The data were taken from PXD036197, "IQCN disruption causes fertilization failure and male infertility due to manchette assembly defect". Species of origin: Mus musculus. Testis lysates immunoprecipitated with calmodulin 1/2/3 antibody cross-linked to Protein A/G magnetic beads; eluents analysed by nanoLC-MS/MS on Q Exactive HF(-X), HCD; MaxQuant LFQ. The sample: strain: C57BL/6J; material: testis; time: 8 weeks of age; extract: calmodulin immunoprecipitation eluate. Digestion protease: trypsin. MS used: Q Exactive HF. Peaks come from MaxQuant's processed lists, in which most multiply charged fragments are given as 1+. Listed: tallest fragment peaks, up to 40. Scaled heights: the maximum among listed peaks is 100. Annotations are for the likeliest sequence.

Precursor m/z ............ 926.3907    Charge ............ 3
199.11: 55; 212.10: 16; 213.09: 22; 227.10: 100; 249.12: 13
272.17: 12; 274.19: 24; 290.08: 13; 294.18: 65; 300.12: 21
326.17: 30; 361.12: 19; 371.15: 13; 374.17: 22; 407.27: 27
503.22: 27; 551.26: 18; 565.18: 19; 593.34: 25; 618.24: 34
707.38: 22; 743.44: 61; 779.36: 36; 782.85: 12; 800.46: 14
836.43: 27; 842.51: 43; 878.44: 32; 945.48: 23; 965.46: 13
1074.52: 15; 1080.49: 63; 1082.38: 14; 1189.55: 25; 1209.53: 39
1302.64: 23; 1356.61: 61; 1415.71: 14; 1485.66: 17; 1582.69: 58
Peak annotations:
mz,ion
294.18,y2
407.27,y3
593.34,y4
707.38,y5
836.43,y6
965.46,y7
1080.49,y8
1209.53,y9
1356.61,y10
1485.66,y11
1582.69,y12
1082.38,b10
782.85,y12-H2O++
300.12,b3-H2O
371.15,b4-H2O
199.11,int PE-CO
227.10,int PE
290.08,int EC[+57.0215]
326.17,int DLP
361.12,int AEC[+57.0215]
374.17,int PEF
503.22,int PEFE
618.24,int PEFED
Call: TSEAEC[+57.0215]SAMDLPEFEDEENWLFK
Estimated probability: 99%
PTMs: carbamidomethylation on C6 | Error: -0.6 ppm | Share of listed intensity explained: 65% | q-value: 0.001 | Protein match: Testis-specific protein TSX (Tsx, P70675) | Position in protein: 9-31